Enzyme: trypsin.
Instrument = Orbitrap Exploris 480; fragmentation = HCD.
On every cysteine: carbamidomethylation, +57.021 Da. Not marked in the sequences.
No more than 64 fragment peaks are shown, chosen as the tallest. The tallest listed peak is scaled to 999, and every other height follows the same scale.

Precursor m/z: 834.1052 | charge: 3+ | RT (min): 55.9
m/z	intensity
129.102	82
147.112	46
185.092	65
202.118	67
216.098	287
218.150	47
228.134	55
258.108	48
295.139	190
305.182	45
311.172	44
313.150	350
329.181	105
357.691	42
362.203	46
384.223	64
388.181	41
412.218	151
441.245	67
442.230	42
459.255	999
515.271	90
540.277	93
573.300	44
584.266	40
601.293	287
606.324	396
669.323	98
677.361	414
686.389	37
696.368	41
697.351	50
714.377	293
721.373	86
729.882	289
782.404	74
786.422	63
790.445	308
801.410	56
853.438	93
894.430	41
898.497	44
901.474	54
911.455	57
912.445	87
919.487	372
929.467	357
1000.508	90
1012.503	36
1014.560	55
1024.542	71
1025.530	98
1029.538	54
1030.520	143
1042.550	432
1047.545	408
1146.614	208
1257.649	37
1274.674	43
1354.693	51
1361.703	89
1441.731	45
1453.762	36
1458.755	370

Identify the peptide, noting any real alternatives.
GSKDNVISQIPSQVQELAFPGSAK (secure, 99%)

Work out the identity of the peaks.
y1-H2O: 129.102
y1: 147.112
internal-PS: 185.092
internal-SQ: 216.098
y2: 218.150
internal-QV: 228.134
internal-QE: 258.108
internal-PSQ-H2O: 295.139
y3: 305.182
internal-ISQ-H2O: 311.172
internal-PSQ: 313.150
internal-ISQ: 329.181
b7++: 357.691
y4: 362.203
b4: 388.181
internal-PSQV: 412.218
y5-H2O: 441.245
y5-NH3: 442.230
y5: 459.255
y10-H2O++: 515.271
internal-PSQVQ: 540.277
a6: 573.300
b6-NH3: 584.266
b6: 601.293
y6: 606.324
internal-PSQVQE: 669.323
y7: 677.361
b7-H2O: 696.368
b7-NH3: 697.351
b7: 714.377
y14-NH3++: 721.373
y14++: 729.882
b15-H2O++: 782.404
y15++: 786.422
y8: 790.445
b8: 801.410
y9-H2O: 901.474
b9-H2O: 911.455
b9-NH3: 912.445
y9: 919.487
b9: 929.467
a10: 1014.560
b10-H2O: 1024.542
b10-NH3: 1025.530
y10-H2O: 1029.538
y10-NH3: 1030.520
b10: 1042.550
y10: 1047.545
y11: 1146.614
y12-NH3: 1257.649
y12: 1274.674
b13: 1354.693
y13: 1361.703
y14-NH3: 1441.731
b14: 1453.762
y14: 1458.755

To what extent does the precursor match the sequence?
Expected m/z 834.1062; deviation -1.3 ppm.